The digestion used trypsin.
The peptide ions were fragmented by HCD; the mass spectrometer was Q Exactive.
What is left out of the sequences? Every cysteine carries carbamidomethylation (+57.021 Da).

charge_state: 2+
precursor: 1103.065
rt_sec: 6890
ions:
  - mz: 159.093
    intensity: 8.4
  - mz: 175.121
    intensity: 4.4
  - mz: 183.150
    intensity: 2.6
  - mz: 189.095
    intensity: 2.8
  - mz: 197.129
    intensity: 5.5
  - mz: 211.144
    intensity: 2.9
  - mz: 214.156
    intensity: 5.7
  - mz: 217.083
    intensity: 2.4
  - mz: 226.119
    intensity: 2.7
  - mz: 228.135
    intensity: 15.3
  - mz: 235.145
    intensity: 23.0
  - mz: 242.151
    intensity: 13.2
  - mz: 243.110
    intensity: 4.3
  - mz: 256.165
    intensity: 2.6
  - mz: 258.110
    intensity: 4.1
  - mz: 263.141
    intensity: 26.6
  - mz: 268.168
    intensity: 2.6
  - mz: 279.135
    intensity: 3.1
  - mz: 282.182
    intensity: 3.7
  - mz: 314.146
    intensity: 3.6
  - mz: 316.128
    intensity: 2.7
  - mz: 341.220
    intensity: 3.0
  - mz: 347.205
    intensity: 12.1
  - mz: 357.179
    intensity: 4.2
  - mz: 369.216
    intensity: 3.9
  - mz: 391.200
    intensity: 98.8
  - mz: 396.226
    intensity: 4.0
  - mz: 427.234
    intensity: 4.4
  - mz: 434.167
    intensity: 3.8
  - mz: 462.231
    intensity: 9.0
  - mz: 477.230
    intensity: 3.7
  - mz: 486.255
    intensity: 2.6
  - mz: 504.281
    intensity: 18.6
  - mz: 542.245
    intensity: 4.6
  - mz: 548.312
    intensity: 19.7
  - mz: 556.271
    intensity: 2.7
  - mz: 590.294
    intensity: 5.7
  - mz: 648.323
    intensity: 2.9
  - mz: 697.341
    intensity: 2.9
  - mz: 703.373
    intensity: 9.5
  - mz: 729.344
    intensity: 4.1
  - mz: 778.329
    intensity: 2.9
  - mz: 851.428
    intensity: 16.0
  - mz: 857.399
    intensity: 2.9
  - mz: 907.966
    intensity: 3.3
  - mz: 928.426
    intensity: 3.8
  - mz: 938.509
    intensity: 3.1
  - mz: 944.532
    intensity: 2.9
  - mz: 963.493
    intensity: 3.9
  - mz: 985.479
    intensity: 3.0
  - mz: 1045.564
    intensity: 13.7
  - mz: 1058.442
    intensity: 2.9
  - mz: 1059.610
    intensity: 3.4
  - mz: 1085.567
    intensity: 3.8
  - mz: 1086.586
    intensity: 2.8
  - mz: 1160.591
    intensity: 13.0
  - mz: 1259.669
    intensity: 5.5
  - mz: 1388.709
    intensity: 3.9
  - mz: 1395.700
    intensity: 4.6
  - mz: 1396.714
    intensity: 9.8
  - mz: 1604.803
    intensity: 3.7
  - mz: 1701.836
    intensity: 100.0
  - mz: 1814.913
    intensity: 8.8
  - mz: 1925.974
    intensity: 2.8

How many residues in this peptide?
19 residues long.

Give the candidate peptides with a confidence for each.
YVQLPSEEVDTQLLQDATR - 99%

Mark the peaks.
1701.836 [y(15)]; 391.200 [b(3)]; 263.141 [b(2)]; 235.145 [a(2)]; 504.281 [b(4)]; 851.428 [y(15) 2+]; 228.135 [int VQ]; 1045.564 [y(9)]; 242.151 [int QL]; 1160.591 [y(10)]; 347.205 [y(3)]; 703.373 [y(6)]; 462.231 [y(4)]; 1814.913 [y(16)]; 590.294 [y(5)]; 214.156 [int QL-CO]; 1259.669 [y(11)]; 542.245 [int PSEEV]; 175.121 [y(1)]; 357.179 [int LQD]; 963.493 [y(17)-NH3 2+]; 1388.709 [y(12)]; 928.426 [b(8)-H2O]; 1604.803 [y(14)]; 907.966 [y(16) 2+]; 341.220 [int VQL]; 944.532 [y(8)]; 211.144 [int LP]; 1925.974 [y(17)-NH3]; 183.150 [int LP-CO]; 217.083 [int SE]

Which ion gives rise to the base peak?
The signal at m/z 1701.836 corresponds to y(15), namely the last 15 residues (PSEEVDTQLLQDATR), charge 1+.

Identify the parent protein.
U6 snRNA-associated Sm-like protein LSm2 (NEMVEDRAFT_v1g172574, A7SNR1), residues 69 to 87.